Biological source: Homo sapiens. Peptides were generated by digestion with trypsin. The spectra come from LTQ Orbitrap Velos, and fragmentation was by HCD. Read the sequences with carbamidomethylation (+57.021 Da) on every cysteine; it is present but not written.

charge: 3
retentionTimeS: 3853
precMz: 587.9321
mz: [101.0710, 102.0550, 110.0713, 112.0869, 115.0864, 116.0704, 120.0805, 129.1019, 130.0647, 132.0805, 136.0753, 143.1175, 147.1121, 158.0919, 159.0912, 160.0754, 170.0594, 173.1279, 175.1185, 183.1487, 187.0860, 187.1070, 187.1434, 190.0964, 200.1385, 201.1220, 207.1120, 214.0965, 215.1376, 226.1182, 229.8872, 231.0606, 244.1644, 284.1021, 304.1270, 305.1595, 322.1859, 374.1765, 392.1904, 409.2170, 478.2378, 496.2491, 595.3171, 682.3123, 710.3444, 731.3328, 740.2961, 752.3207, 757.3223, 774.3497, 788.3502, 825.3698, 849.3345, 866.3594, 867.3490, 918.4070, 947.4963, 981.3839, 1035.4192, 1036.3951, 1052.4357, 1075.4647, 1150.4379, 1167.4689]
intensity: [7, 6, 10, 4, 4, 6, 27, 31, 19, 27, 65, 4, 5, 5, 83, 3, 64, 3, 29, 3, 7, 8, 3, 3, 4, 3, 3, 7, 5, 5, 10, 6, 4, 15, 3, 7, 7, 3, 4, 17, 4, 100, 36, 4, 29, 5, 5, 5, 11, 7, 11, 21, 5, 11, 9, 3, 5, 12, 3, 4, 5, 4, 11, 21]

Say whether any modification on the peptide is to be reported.
No modification to report.

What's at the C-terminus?
Residue: arginine (R).

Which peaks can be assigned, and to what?
y1 +R at 175.1185, y2 +F at 322.1859, y3 +S at 409.2170, y4 +S at 496.2491, y5 +V at 595.3171, y6 +D at 710.3444, y7 +D at 825.3698, y9 +SY at 1075.4647, y12++ +TRE at 731.3328, y13++ +N at 788.3502, b6 at 774.3497, b8 +YD at 1052.4357, b9 +D at 1167.4689, y1-NH3 at 158.0919, y2-NH3 at 305.1595, y3-NH3 at 392.1904, y4-H2O at 478.2378, b2-NH3 at 284.1021, b6-NH3 at 757.3223, b8-NH3 at 1035.4192, b9-NH3 at 1150.4379, a3 at 374.1765, int. VS at 187.1070, int. DD at 231.0606, E immonium at 102.0550, R-NH3 immonium at 112.0869, F immonium at 120.0805, Y immonium at 136.0753, W immonium at 159.0912

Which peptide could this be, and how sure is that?
WNTRESYDDVSSFR (confidence 99%)

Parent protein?
Probable rRNA-processing protein EBP2 (EBNA1BP2, Q99848), residues 259 to 272.

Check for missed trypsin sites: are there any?
The count is 1, after R4.

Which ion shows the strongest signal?
m/z 496.2491 is due to y4, that is, the last 4 residues (SSFR), charge 1+.